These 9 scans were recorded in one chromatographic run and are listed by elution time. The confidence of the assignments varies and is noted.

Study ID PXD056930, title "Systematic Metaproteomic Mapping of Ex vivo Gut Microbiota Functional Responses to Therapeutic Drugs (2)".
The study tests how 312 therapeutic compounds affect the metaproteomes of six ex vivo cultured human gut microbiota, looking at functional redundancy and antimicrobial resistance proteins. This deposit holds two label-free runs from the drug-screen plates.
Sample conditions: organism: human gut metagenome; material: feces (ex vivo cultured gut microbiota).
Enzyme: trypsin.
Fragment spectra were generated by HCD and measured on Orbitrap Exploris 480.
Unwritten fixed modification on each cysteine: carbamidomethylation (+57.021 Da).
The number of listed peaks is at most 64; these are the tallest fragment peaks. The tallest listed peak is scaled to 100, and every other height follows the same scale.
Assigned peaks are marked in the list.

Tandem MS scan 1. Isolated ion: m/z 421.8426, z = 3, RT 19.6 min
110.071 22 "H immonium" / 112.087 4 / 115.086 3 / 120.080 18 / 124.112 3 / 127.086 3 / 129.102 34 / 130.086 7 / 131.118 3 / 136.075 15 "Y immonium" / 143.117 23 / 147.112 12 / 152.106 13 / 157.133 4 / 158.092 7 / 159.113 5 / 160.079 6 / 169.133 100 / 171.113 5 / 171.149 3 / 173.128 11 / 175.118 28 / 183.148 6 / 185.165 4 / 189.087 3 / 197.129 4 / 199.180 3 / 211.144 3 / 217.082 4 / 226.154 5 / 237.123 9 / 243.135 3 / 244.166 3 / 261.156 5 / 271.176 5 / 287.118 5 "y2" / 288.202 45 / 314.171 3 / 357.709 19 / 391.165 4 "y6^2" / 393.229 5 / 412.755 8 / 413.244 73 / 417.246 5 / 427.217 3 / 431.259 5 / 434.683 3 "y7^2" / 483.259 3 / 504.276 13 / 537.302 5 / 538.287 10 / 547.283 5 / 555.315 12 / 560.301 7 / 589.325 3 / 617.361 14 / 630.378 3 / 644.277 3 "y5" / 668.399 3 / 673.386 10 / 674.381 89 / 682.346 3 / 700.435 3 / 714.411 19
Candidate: MTYSHEVEHM [tentative, 60%]; none of these [tentative, 40%]
Measured neutral mass: 1262.506 Da

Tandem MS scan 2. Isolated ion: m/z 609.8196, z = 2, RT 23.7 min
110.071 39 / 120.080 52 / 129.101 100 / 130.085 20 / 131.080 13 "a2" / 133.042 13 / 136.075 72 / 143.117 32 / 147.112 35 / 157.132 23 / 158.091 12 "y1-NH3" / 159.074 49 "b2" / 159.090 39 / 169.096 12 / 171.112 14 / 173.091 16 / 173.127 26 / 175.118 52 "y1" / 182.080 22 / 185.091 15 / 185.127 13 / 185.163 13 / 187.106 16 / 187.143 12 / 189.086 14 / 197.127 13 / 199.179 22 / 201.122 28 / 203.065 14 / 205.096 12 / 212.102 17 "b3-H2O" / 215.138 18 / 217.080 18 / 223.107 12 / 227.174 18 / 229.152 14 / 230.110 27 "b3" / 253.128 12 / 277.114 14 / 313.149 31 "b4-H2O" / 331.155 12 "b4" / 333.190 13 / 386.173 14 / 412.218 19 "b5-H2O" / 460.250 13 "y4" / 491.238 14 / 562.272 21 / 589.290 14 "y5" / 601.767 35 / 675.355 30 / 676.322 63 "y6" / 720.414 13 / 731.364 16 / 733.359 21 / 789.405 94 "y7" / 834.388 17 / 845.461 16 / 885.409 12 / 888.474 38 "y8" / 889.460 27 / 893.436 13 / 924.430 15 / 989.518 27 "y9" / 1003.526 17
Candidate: TGATVISEEVGR [firm, 99%]
Intensity explained: 31%; Measured neutral mass: 1217.625 Da; Residues whose order the peaks leave open: T1-G2, E9-G11

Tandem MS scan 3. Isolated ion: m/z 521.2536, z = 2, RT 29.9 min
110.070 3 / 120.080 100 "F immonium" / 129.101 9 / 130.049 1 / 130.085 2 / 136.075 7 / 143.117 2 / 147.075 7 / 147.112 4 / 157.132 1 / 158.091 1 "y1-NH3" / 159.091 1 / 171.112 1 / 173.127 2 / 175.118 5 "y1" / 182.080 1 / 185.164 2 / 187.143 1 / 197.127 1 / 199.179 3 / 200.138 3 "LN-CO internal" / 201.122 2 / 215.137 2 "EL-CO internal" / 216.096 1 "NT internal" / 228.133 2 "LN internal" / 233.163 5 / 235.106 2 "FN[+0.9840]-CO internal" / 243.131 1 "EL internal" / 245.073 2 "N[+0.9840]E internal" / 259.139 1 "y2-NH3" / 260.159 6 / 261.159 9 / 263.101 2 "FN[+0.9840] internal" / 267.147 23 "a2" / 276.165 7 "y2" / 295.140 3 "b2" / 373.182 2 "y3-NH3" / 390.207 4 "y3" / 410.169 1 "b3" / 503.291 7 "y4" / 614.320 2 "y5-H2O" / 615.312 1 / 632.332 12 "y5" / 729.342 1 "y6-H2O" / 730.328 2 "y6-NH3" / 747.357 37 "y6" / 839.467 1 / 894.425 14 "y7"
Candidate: FFN[+0.9840]ELNTR [firm, 99%]
Intensity explained: 76%; Measured neutral mass: 1040.493 Da; Residues whose order the peaks leave open: none

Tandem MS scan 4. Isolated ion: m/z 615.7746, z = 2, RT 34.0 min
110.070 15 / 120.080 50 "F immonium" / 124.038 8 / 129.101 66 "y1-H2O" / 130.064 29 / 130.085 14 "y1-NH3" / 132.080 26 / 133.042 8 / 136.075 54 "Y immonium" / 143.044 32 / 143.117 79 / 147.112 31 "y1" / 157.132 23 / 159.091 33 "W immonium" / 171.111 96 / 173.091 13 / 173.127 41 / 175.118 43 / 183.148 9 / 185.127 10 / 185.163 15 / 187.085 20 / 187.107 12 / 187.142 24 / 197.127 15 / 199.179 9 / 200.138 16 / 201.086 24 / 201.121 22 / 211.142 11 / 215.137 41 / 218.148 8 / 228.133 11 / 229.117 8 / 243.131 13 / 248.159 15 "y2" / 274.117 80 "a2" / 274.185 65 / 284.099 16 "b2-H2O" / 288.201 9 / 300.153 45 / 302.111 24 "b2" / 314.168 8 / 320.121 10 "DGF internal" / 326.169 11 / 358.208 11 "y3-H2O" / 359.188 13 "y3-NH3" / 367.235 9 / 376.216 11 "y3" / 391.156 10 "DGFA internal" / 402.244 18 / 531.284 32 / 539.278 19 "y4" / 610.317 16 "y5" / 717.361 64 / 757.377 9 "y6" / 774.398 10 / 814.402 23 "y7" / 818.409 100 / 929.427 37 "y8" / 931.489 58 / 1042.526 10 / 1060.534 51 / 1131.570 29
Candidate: DWDGFAYQTK [firm, 99%]
Intensity explained: 31%; Measured neutral mass: 1229.535 Da; Residues whose order the peaks leave open: D1-W2

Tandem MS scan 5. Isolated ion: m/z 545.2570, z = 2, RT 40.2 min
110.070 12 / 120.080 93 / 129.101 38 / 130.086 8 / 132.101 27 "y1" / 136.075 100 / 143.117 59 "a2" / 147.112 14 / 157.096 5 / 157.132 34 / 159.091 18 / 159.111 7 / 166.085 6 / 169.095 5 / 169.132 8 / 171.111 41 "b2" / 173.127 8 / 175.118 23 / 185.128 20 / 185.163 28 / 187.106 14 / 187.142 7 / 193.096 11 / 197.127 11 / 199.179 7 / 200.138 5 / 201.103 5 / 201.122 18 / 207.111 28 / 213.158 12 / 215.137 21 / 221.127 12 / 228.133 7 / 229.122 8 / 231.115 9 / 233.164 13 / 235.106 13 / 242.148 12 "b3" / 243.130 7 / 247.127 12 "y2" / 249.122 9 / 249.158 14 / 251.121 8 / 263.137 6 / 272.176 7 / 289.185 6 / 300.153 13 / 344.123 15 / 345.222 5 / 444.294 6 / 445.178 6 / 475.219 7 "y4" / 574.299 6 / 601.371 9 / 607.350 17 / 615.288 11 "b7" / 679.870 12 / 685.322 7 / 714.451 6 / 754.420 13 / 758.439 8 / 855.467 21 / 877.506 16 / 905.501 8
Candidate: AVAAGMNPMDL [fair, 75%]; none of these [speculative, 25%]
Measured neutral mass: 1088.499 Da

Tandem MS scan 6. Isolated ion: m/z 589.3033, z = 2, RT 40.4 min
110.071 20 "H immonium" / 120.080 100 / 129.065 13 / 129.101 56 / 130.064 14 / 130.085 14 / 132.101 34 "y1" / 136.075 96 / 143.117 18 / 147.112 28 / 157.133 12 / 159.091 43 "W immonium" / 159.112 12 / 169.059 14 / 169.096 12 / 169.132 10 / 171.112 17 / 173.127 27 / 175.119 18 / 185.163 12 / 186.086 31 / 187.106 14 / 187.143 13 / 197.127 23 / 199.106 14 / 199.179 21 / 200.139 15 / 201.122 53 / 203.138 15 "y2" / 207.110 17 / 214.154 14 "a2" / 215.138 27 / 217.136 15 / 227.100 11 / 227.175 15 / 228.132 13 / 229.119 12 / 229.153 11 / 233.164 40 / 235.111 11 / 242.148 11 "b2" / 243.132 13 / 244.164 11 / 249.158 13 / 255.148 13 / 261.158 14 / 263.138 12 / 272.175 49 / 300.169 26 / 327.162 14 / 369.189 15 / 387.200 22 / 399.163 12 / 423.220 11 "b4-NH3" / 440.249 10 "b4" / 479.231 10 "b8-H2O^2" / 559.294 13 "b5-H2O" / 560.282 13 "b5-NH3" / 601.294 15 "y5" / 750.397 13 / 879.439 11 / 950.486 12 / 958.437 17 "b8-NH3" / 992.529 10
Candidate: QLTPHPWDAL [fair, 75%]; none of these [speculative, 25%]
Measured neutral mass: 1176.592 Da

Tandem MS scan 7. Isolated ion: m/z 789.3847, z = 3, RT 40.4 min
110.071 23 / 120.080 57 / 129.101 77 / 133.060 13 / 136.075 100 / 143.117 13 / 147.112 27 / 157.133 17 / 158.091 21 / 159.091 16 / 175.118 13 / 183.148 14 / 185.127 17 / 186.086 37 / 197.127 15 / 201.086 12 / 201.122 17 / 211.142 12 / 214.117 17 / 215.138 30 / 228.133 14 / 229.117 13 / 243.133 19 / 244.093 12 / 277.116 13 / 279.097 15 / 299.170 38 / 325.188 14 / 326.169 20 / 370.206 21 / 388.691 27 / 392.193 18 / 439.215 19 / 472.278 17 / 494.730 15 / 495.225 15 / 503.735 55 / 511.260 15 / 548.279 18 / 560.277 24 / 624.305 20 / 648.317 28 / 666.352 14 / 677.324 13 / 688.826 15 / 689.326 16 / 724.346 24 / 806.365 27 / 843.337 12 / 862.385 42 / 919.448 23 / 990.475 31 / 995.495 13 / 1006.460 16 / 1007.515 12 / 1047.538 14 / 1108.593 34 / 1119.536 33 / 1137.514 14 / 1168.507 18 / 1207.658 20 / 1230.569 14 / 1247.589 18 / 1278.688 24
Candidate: no reliable match
Measured neutral mass: 2365.132 Da

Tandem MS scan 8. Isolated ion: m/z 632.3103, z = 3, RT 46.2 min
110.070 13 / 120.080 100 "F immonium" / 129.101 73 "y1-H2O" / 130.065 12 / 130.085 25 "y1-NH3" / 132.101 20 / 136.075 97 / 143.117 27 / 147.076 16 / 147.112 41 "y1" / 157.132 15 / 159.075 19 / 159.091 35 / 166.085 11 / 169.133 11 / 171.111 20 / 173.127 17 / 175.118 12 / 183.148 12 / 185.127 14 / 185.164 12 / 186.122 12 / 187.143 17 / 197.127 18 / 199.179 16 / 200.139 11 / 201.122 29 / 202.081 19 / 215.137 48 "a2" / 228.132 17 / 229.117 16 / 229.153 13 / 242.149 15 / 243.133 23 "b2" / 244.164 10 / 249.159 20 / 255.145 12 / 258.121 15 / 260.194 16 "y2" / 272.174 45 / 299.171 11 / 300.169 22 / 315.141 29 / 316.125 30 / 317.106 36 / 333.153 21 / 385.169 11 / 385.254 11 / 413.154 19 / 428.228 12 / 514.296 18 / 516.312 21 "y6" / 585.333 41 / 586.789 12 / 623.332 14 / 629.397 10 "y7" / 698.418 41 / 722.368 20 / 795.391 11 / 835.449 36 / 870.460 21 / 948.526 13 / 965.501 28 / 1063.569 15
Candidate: ELFANPDVDGGLIGGAALK + a calcium ion in place of two protons (+37.947 Da) (site open) [tentative, 40%]; none of these [tentative, 60%]
Measured neutral mass: 1893.909 Da

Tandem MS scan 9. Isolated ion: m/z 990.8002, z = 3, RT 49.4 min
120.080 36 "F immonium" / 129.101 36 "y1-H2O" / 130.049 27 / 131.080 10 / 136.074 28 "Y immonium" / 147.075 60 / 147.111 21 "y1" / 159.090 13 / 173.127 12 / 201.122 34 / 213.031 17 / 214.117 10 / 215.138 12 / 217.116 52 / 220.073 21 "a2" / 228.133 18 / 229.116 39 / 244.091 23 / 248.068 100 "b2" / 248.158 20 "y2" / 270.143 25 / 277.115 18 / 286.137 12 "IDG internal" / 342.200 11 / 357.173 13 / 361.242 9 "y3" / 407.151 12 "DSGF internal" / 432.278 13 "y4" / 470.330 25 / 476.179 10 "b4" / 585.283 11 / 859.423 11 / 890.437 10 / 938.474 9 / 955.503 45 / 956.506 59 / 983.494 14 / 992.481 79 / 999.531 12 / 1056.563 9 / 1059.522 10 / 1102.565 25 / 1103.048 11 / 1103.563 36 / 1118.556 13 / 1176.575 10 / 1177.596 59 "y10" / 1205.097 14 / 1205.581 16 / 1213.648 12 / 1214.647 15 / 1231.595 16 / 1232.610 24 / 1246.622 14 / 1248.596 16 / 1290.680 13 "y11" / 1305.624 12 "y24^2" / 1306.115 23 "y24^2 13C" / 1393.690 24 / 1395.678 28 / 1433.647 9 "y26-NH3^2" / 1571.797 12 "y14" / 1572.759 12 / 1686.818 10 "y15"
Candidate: SCIDSGFSSVMIDGSHLPYE[+14.0157]ENVALTK [speculative, 20%]; SCIDSGFSSVMIDGSHLPYEE[+14.0157]NVALTK [speculative, 20%]; none of these [tentative, 60%]
Measured neutral mass: 2969.379 Da